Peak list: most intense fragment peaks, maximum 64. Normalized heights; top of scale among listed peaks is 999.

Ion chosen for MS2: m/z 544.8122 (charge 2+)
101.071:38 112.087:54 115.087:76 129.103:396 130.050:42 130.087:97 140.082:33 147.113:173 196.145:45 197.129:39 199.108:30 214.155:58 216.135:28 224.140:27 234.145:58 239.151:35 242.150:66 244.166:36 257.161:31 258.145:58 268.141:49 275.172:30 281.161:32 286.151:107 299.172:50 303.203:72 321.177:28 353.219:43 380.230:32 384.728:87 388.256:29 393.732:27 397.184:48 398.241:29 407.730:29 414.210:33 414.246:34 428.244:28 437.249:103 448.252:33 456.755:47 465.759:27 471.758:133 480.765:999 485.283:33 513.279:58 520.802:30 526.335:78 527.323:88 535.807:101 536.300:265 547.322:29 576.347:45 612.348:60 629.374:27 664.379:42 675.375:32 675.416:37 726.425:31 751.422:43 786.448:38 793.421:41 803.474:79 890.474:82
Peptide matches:
#1 (ac)-SRQVVRSSK: 0.99
Elemental formula: C44H81N17O15; Theoretical neutral mass: 1087.6098 Da; Intensity explained: 46%; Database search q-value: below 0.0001; Source protein: Coronin-1A (Coro1a, O89053); Measured neutral mass: 1087.610 Da
Marked peaks:
m/z 147.113: y1
m/z 234.145: y2
m/z 321.177: y3
m/z 576.347: y5
m/z 675.416: y6
m/z 803.474: y7
m/z 130.050: b1
m/z 286.151: b2
m/z 414.210: b3
m/z 513.279: b4
m/z 612.348: b5
m/z 384.728: b6^2
m/z 428.244: b7^2
m/z 471.758: b8^2
m/z 129.103: y1-18
m/z 130.087: y1-17
m/z 216.135: y2-18
m/z 786.448: y7-17
m/z 393.732: y7-17^2
m/z 268.141: b2-18
m/z 397.184: b3-17
m/z 751.422: b6-17
m/z 485.283: a4
m/z 535.807: precursor-18^2
m/z 536.300: precursor-17^2
m/z 101.071: Imm-Q
m/z 112.087: Imm-R-17

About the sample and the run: Organism: Mus musculus. Sample details: fraction: SAX fraction pH 11. Proteolysis: trypsin. Note that fragmentation was by HCD.